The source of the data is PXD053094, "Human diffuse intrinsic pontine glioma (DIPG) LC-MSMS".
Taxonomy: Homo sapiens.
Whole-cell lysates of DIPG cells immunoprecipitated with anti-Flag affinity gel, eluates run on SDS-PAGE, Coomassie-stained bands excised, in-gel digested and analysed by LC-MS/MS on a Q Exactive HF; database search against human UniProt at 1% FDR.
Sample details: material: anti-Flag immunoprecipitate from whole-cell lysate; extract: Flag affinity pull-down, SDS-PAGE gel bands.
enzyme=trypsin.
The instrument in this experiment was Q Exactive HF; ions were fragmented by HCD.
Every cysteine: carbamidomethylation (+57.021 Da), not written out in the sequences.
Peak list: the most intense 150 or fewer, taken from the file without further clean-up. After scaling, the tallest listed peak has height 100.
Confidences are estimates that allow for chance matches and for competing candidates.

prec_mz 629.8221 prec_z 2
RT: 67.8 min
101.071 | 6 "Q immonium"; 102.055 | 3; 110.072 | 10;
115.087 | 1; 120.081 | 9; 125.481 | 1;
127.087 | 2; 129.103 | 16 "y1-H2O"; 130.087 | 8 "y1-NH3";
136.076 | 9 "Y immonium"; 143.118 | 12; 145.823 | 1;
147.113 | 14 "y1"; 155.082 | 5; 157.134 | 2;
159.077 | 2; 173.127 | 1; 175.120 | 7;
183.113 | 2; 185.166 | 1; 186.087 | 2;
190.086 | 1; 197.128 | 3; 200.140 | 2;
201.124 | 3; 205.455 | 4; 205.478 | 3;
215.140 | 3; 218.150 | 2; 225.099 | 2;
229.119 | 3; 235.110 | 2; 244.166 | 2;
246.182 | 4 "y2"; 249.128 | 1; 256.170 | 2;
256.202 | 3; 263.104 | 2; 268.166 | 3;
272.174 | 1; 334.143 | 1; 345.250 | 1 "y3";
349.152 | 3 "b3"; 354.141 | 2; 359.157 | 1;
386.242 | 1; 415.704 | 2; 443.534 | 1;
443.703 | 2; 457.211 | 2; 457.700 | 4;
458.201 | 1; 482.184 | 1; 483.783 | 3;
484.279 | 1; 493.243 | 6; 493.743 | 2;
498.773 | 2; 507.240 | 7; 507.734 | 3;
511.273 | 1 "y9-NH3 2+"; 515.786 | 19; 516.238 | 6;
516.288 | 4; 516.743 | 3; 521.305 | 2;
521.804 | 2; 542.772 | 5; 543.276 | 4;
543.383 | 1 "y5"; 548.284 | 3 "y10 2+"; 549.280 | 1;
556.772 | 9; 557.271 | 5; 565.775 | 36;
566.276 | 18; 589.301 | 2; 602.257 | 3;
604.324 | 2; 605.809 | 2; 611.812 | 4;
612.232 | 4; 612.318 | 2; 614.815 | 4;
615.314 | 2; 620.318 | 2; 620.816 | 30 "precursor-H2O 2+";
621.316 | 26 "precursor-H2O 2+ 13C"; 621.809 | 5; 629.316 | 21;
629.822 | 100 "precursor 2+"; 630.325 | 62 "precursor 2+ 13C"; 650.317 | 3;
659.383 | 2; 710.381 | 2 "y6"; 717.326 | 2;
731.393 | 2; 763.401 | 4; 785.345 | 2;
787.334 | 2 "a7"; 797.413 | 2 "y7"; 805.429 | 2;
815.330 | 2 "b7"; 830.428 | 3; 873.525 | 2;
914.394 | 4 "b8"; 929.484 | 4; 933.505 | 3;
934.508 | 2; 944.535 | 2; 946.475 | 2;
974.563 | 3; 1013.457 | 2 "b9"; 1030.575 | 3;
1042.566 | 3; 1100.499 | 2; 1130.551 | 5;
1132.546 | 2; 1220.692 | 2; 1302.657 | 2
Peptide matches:
- YGQISEVVVVK, carrying a calcium ion in place of two protons (+37.947 Da) at an undetermined site	75%
- something unlisted	25%
Neutral mass: 1257.630 Da